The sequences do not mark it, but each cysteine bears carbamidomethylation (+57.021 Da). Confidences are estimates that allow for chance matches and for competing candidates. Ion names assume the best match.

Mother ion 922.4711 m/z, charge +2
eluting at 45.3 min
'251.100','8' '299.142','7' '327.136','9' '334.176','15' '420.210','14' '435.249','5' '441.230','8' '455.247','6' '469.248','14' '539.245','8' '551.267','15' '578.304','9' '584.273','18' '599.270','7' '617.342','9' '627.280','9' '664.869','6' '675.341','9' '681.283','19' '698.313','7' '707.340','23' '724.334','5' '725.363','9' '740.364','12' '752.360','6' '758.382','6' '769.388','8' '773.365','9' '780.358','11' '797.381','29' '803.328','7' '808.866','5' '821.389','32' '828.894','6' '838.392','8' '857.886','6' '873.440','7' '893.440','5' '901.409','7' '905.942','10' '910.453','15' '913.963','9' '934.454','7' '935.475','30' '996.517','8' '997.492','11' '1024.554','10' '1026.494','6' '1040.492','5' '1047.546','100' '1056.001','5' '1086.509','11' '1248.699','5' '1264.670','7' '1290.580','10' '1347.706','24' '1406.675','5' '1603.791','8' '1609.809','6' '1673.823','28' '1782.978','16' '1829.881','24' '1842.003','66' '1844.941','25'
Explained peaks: 327.14 = internal-YY, 334.18 = b3, 420.21 = y4, 584.27 = b5, 681.28 = b6-NH3, 698.31 = b6, 707.34 = y7, 769.39 = a7, 780.36 = b7-NH3, 797.38 = b7, 821.39 = y8, 828.89 = y15-NH3^2+, 893.44 = b8-NH3, 910.45 = b8, 913.96 = parent-NH3^2+, 934.45 = y9, 1047.55 = y10, 1347.71 = y13, 1673.82 = y15
Possible peptides: {"AVYYSNVILNGVMGSEK": "99%"}
Monoisotopic mass: 1842.9186 Da | Explained intensity: 45% | Backbone bonds with an ion: 10 of 16 | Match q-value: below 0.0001 | Protein match: RagB/SusD domain protein (Fjoh_3944, A5FCW3) | Observed mass: 1842.928 Da | Stretches of unproven order: A1-V2, G11-M13, G14-K17

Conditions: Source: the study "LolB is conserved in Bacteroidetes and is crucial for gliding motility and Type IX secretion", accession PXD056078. Sample from Flavobacterium johnsoniae. Enzyme: trypsin. Instrument for these spectra: timsTOF Pro.